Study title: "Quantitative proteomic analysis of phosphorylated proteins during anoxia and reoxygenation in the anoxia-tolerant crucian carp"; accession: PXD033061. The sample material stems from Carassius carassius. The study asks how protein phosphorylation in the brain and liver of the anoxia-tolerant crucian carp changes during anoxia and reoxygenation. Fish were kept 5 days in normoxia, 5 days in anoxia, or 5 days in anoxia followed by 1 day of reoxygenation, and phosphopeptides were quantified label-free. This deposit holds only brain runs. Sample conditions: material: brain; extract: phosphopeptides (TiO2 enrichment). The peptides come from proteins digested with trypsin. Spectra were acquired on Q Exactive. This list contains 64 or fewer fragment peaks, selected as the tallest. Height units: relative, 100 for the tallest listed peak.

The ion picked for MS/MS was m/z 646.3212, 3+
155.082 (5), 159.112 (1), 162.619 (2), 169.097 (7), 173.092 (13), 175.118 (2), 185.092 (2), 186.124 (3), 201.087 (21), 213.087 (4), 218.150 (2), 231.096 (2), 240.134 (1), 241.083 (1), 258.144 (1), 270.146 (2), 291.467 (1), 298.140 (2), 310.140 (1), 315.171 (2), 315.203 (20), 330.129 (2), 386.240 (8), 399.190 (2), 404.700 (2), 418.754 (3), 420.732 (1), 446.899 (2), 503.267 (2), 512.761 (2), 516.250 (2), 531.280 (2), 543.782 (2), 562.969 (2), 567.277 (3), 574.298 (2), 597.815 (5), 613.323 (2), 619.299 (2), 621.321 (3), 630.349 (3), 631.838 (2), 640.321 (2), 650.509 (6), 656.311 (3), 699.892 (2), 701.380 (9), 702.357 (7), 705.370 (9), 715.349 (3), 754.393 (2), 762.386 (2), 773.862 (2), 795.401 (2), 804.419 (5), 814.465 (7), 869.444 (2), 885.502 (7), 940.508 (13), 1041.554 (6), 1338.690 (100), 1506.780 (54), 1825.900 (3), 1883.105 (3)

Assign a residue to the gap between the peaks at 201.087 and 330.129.
The gap amounts to 129.042; the matching residue is glutamate (E) at residue mass 129.043.

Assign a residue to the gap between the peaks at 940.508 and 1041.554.
Taking the difference yields 101.046, in agreement with threonine (T), residue mass 101.048.

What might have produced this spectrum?
AEETPAPAETPKAEEPAAK
Probability: 98%

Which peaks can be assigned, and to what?
PA internal 169.097, a2 173.092, b2 201.087, ET-H2O internal 213.087, y2 218.150, ET internal 231.096, APA internal 240.134, y5^2 258.144, TPA internal 270.146, PAE internal 298.140, b3 330.129, y4 386.240, ETPA internal 399.190, PAPAET internal 567.277, y12^2 621.321, precursor-H2O^3 640.321, y14^2 705.370, y16^2 804.419, y9 940.508, y10 1041.554, y13 1338.690, y15 1506.780

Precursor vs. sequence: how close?
The calculated value is m/z 646.3215, and the resulting error is -0.4 ppm.

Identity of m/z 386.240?
Identity of m/z 386.240: y4 - the last 4 residues (PAAK), charge 1+.

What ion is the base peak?
The signal at m/z 1338.690 is annotated y13: the last 13 residues (PAETPKAEEPAAK), charge 1+.

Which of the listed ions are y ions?
y2, y4, y5, y9, y10, y12, y13, y14, y15 and y16.